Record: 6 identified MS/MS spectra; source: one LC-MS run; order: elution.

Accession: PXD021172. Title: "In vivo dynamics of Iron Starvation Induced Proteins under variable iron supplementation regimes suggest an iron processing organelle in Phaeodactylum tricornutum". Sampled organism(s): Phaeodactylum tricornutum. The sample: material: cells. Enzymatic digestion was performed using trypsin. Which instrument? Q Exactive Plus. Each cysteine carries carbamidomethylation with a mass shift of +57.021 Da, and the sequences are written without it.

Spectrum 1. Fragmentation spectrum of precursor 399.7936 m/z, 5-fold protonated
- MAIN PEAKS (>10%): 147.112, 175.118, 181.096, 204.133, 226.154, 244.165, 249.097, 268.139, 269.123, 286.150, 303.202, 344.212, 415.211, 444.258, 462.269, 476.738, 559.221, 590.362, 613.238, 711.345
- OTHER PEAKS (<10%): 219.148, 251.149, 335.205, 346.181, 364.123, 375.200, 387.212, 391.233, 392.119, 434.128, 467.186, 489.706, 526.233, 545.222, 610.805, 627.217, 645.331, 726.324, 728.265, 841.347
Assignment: NSEHLTCHVDDPKAFPK - 0.90
Elemental formula: C86H131N25O28S
Calculated mass: 1993.9316 Da
Peak labels:
- 147.112: y1
- 244.165: y2
- 391.233: y3
- 462.269: y4
- 590.362: y5
- 344.212: y6^2
- 226.154: y2-H2O
- 444.258: y4-H2O
- 251.149: int(HL)
- 467.186: int(HVDD)

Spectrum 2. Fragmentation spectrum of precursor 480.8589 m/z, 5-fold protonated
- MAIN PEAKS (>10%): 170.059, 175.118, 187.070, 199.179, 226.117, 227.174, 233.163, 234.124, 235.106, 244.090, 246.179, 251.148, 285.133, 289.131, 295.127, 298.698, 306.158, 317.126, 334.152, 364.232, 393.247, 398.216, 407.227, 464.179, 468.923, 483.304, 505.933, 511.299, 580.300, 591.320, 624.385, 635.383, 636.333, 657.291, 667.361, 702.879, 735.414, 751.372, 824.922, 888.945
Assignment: LLHFLEGGEAGARGDEINKFVK - 0.90
Elemental formula: C108H170N30O32
Calculated mass: 2399.2597 Da
Peak labels:
- 246.179: y2
- 393.247: y3
- 635.383: y5
- 667.361: y12^2
- 702.879: y13^2
- 468.923: y13^3
- 888.945: y17^2
- 227.174: b2
- 364.232: b3
- 511.299: b4
- 624.385: b5
- 735.414: b6-H2O
- 199.179: a2
- 483.304: a4
- 244.090: int(EGG)
- 398.216: int(LHF)

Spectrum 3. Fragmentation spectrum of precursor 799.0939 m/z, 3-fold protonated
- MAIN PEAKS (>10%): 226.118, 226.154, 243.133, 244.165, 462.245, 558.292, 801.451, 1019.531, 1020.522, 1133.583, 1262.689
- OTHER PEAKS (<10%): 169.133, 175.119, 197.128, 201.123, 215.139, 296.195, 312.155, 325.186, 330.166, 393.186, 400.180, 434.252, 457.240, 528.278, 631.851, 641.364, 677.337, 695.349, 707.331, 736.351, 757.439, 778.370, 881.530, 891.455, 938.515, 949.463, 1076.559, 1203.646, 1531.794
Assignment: IESYKDGGVAIPQVHPVVFDPK - 0.90
Elemental formula: C111H171N27O32
Calculated mass: 2394.2583 Da
Peak labels:
- 244.165: y2
- 801.451: y7
- 938.515: y8
- 1262.689: y11
- 631.851: y11^2
- 243.133: b2
- 330.166: b3
- 736.351: b6
- 949.463: b9
- 1133.583: b11
- 1076.559: b20^2
- 226.154: y2-H2O
- 312.155: b3-H2O
- 558.292: b11-H2O^2
- 215.139: a2
- 169.133: int(PV-CO)
- 197.128: int(PV)
- 226.118: int(PQ)
- 296.195: int(PVV)
- 325.186: int(PQV)
- 462.245: int(PQVH)

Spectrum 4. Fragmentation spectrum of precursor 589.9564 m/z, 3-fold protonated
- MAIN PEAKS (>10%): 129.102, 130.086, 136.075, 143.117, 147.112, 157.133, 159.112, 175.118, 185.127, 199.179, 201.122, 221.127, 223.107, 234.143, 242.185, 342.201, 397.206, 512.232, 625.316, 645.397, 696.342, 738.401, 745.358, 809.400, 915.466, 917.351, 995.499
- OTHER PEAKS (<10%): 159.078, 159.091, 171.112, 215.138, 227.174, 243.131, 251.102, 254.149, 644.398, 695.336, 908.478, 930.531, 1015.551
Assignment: YSM[+15.9949]KFEDILLDYSK - 0.99
Elemental formula: C81H122N16O26S
Calculated mass: 1766.8437 Da
Peak labels:
- 147.112: y1
- 234.143: y2
- 397.206: y3
- 512.232: y4
- 625.316: y5
- 738.401: y6
- 251.102: b2
- 129.102: y1-H2O
- 130.086: y1-NH3
- 223.107: a2
- 199.179: int(IL-CO)
- 227.174: int(IL)
- 342.201: int(DIL)
- 136.075: immonium Y

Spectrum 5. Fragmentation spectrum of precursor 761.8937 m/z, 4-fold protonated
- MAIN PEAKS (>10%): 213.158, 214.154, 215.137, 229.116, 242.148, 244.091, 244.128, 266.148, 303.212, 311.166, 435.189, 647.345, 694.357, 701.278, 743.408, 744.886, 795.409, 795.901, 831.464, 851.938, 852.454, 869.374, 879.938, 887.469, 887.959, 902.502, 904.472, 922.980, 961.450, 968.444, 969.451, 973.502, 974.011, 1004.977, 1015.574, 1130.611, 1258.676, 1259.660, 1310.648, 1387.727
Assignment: AANDSNQVSVLTAALTTEQDIAALTNERK - 0.99
Elemental formula: C126H214N38O49
Calculated mass: 3043.5422 Da
Peak labels:
- 303.212: y2
- 647.345: y5
- 831.464: y7
- 902.502: y8
- 1015.574: y9
- 1130.611: y10
- 1258.676: y11
- 1387.727: y12
- 694.357: y12^2
- 744.886: y13^2
- 795.409: y14^2
- 851.938: y15^2
- 887.469: y16^2
- 922.980: y17^2
- 973.502: y18^2
- 701.278: b7
- 743.408: y6-NH3
- 869.374: b9-H2O
- 968.444: b10-H2O
- 213.158: int(VL)
- 215.137: int(LT)
- 229.116: int(DI)
- 244.091: int(QD)
- 244.128: int(TAA)
- 969.451: b10-H2O isotope
- 974.011: y18^2 isotope

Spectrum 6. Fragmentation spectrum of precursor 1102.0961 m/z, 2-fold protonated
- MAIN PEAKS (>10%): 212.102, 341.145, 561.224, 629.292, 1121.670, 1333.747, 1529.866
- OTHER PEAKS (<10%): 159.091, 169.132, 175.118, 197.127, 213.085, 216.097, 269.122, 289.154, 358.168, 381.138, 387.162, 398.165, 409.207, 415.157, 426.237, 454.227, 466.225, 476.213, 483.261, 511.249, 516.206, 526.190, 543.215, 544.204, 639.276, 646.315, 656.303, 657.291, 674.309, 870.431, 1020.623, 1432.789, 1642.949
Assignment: YGPNEIPVPDTPLYLLFVR - 0.90
Elemental formula: C106H159N23O28
Calculated mass: 2202.1725 Da
Peak labels:
- 175.118: y1
- 1020.623: y8
- 1121.670: y9
- 1333.747: y11
- 1529.866: y13
- 1642.949: y14
- 561.224: b5
- 674.309: b6
- 870.431: b8
- 415.157: b4-NH3
- 543.215: b5-H2O
- 544.204: b5-NH3
- 656.303: b6-H2O
- 657.291: b6-NH3
- 646.315: a6
- 169.132: int(PV-CO)
- 197.127: int(PV)
- 212.102: int(PN)
- 213.085: int(PD)
- 269.122: int(GPN)
- 341.145: int(PNE)
- 398.165: int(GPNE)
- 409.207: int(PVPD)
- 454.227: int(PNEI)